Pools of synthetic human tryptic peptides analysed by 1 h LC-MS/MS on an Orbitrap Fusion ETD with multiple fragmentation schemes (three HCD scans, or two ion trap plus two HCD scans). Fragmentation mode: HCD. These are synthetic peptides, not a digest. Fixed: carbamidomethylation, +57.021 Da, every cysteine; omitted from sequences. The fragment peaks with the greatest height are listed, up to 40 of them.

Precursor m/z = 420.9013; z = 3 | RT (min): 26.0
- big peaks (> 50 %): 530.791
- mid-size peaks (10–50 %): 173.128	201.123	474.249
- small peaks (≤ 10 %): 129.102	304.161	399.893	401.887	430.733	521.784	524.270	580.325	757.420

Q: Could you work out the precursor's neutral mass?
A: The m/z less the proton mass (1.00728), all multiplied by 3, is 1259.682 Da.

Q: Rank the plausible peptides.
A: TVLSIASREER
Match confidence: 99%

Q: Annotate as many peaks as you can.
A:
173.128 → a2
201.123 → b2
304.161 → y2
430.733 → y7++
474.249 → y8++
521.784 → y9-H2O++
530.791 → y9++
580.325 → y10++